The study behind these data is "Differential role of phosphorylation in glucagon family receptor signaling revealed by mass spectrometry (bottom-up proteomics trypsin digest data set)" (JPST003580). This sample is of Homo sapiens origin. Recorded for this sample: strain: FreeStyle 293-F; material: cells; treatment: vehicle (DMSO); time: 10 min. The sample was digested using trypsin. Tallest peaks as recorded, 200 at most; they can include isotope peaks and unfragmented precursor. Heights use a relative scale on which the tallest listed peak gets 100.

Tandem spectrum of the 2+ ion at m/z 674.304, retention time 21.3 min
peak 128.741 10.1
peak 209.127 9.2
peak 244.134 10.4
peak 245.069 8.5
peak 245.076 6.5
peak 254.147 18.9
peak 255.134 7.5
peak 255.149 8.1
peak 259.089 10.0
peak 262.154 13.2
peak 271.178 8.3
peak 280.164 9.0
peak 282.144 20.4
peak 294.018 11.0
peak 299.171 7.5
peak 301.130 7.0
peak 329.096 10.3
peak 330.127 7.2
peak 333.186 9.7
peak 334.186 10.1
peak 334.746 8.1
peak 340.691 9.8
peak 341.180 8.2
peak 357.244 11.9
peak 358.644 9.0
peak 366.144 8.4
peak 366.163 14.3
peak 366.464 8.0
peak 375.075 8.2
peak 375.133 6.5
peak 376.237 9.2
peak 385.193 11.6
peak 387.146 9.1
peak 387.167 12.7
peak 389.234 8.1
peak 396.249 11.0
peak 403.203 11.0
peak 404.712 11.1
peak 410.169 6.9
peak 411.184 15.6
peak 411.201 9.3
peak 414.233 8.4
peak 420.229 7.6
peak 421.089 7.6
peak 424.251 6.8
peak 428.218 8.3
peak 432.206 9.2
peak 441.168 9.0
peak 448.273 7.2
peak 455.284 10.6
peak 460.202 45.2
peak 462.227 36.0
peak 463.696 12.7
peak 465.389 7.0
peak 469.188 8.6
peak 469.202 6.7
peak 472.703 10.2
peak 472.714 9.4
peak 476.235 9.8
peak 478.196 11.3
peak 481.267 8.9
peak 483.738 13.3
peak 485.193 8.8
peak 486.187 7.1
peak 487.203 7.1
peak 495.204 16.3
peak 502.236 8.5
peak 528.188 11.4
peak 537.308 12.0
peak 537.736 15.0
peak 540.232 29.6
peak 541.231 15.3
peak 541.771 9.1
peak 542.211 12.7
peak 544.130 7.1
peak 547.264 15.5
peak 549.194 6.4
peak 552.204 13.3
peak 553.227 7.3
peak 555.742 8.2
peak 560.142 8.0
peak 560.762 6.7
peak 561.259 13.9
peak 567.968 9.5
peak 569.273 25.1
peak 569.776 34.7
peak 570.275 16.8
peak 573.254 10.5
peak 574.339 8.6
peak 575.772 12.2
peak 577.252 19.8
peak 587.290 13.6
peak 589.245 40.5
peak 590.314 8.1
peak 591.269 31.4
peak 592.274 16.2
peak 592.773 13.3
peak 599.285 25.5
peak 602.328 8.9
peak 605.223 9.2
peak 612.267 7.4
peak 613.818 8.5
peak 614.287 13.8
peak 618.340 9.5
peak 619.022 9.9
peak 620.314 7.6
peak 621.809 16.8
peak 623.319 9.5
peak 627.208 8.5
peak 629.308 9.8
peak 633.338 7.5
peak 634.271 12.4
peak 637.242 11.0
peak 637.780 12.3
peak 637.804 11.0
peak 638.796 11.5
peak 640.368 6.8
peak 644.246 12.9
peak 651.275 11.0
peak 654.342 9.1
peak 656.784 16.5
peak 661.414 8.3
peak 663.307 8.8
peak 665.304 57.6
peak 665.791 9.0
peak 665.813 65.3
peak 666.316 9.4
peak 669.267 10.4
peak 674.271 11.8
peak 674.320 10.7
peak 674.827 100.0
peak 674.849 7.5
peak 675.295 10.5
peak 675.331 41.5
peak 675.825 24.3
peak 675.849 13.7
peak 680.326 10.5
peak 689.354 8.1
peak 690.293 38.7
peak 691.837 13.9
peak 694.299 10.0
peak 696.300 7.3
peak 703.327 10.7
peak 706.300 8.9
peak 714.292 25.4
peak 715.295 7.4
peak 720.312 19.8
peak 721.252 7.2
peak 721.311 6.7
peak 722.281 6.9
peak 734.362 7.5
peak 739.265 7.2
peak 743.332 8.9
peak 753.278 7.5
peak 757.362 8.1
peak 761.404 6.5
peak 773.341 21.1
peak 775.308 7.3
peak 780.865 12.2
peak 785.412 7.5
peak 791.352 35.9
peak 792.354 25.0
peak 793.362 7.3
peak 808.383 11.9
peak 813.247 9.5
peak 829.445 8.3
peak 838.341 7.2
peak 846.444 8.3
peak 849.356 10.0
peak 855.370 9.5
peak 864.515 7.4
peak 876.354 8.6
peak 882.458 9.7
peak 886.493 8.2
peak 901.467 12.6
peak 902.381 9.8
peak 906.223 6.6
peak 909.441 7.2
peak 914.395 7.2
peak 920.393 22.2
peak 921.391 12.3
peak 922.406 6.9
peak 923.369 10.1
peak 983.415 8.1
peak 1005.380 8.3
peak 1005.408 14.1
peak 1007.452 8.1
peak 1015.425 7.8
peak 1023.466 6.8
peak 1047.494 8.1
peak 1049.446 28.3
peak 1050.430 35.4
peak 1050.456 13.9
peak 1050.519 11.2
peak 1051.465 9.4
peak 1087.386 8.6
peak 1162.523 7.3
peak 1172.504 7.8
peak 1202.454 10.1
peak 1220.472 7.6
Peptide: [+57.0215]-QLEEAEEEASR 50%
Precursor neutral mass: 1346.593 Da
Labelled peaks:
- 262.154: y2
- 333.186: y3
- 462.227: y4
- 591.269: y5
- 720.312: y6
- 791.352: y7
- 920.393: y8
- 1049.446: y9
- 1162.523: y10
- 299.171: b2
- 428.218: b3
- 1015.425: b8
- 573.254: y5-H2O
- 773.341: y7-H2O
- 387.167: y7-H2O^2
- 902.381: y8-H2O
- 282.144: b2-NH3
- 411.184: b3-NH3
- 540.232: b4-NH3
- 271.178: a2
- 665.304: parent-H2O^2
- 665.791: parent-NH3^2
- 330.127: internal-EEA
- 541.231: b4-NH3+i
- 592.274: y5+i
- 721.311: y6+i
- 792.354: y7+i
- 793.362: y7+2i
- 921.391: y8+i
- 1050.456: y9+i
- 1051.465: y9+2i